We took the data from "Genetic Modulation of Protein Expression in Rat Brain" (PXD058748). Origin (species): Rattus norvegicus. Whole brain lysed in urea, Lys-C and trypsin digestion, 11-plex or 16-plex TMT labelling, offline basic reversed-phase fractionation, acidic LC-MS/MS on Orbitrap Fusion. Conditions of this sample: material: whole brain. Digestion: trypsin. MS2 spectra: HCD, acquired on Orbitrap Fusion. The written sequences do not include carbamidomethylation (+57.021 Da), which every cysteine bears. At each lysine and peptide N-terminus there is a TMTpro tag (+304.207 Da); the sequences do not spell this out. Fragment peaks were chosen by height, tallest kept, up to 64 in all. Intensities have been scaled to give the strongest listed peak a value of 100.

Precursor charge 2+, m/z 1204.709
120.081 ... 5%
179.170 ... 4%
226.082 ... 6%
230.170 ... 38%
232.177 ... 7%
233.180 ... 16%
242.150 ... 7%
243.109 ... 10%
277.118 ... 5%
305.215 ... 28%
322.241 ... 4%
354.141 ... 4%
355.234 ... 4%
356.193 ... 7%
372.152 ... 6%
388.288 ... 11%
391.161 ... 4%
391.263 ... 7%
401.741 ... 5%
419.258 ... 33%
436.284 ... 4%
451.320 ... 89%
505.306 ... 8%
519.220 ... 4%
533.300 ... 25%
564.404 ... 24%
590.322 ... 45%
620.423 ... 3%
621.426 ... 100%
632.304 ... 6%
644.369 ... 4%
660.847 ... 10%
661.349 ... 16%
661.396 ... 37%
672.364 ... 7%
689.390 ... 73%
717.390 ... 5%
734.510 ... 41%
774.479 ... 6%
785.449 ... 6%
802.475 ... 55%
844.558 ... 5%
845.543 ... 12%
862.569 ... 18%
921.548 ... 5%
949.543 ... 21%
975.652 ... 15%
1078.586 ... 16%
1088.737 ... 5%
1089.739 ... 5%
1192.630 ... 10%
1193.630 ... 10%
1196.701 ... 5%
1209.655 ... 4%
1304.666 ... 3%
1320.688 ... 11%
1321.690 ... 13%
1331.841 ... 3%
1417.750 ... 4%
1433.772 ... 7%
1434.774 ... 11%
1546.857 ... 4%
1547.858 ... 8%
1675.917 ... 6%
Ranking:
1) NNGVLFENQLLQIGLK (99%)
PTMs: only the fixed ones
Explained intensity: 82%
Cleavages seen: 15 of 15
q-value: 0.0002
Organism: Rattus norvegicus
Neutral mass: 2407.403 Da
Residues whose order the peaks leave open: none
Fragment annotation: immonium F = 120.081 | internal-QL = 242.150 | internal-NQ = 243.109 | internal-FE = 277.118 | cleaved tag = 305.215 | internal-ENQ-H2O = 354.141 | internal-QLL = 355.234 | internal-NQL = 356.193 | internal-ENQ = 372.152 | internal-FEN = 391.161 | a1+ = 391.263 | b1+ = 419.258 | y1+ = 451.320 | a2+ = 505.306 | internal-FENQ = 519.220 | b2+ = 533.300 | y2+ = 564.404 | b3+ = 590.322 | y3+ = 621.426 | a4+ = 661.396 | b4-NH3+ = 672.364 | b4+ = 689.390 | y4+ = 734.510 | a5+ = 774.479 | b5-NH3+ = 785.449 | b5+ = 802.475 | y5-NH3+ = 845.543 | y5+ = 862.569 | a6+ = 921.548 | b6+ = 949.543 | y6+ = 975.652 | b7+ = 1078.586 | y7+ = 1088.737 | y7+ iso1 = 1089.739 | b8+ = 1192.630 | b8+ iso1 = 1193.630 | b9+ = 1320.688 | b9+ iso1 = 1321.690 | b10+ = 1433.772 | b10+ iso1 = 1434.774 | b11+ = 1546.857